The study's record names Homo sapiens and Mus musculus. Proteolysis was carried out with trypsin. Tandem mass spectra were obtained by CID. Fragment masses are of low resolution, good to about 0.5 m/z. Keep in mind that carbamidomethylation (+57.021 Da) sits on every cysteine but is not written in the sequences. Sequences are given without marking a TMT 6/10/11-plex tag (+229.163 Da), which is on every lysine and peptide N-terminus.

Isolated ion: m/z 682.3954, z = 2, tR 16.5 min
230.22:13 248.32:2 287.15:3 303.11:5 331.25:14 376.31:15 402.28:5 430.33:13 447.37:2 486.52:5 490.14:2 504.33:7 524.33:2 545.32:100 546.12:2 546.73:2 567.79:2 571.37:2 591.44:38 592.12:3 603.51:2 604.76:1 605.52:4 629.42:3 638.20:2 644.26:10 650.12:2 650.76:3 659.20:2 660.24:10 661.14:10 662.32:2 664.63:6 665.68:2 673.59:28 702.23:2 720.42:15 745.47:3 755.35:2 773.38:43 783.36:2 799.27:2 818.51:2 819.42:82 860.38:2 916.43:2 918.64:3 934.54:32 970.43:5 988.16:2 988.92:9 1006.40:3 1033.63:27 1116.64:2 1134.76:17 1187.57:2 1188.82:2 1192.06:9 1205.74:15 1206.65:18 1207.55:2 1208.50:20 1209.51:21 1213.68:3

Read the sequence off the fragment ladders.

The precursor has m/z 682.3954 and charge 2+, which gives a neutral mass of 1362.776 Da.

Reading from the C-terminal end, the y series starts at water plus a proton (19.018):
y1 376.31: +357.29 = K(+229.16)
y2 504.33: +128.02 = Q
y3 591.44: +87.11 = S
y4 720.42: +128.98 = E
y5 819.42: +99.00 = V
y6 934.54: +115.12 = D
y7 1033.63: +99.09 = V
What is left from the last y ion to MH+: 330.15 = T with the terminal +229.16

The b ions, taken from the N-terminus, build up from a proton (1.007):
b1 331.25: +330.24 = T with the terminal +229.16
b2 430.33: +99.08 = V
b3 545.32: +114.99 = D
b5 773.38: +228.06 = possibly D + L/I, or E + V, or M + P, or N + N (order not shown)
From the last b ion to the whole peptide (MH+, less water): 572.39 = a gap, left open

Peptide matched to the spectrum: TVDVESQK, computed mass 1362.776 Da.

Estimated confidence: 99%
What each peak is: 376.31 = y1; 504.33 = y2; 591.44 = y3; 720.42 = y4; 819.42 = y5; 934.54 = y6; 1033.63 = y7; 331.25 = b1; 430.33 = b2; 545.32 = b3; 773.38 = b5; 970.43 = b7-H2O; 303.11 = a1; 402.28 = a2; 745.47 = a5; 673.59 = prec-H2O²⁺; 546.12 = b3 13C